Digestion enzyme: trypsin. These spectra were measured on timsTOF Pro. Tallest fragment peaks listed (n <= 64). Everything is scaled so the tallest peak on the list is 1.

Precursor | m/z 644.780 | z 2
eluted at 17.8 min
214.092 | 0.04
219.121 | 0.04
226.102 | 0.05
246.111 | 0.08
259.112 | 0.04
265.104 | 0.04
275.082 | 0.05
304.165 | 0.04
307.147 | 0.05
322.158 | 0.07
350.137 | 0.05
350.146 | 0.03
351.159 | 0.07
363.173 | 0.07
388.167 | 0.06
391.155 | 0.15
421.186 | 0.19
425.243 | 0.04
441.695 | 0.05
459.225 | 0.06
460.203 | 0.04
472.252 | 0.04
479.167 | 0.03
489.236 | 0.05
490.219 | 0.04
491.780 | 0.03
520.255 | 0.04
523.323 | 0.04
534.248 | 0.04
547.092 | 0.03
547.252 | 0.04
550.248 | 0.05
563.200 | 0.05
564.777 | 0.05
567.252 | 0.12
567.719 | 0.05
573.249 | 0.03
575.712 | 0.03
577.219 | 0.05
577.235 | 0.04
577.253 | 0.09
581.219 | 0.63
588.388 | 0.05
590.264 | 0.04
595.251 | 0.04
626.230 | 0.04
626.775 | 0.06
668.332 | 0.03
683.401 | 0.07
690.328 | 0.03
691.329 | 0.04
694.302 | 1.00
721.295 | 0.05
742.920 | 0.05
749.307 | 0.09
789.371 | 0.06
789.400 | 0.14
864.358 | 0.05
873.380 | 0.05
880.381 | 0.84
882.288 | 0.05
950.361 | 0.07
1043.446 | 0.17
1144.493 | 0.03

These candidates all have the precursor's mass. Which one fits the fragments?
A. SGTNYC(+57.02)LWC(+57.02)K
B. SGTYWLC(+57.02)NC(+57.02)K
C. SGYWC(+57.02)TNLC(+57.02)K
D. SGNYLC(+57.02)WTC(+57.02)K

Result: B, SGTYWLC(+57.02)NC(+57.02)K. The matched b and y ions number 4 for A, 9 for B, 2 for C and 2 for D.

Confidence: 0.99
Peaks accounted for: 246.111 b3, 275.082 C(+57.02)N internal, 307.147 y2, 388.167 LC(+57.02)N internal, 421.186 y3, 460.203 WLC(+57.02) internal, 577.235 b5-H2O, 581.219 y4, 595.251 b5, 690.328 b6-H2O, 694.302 y5, 880.381 y6, 1043.446 y7, 1144.493 y8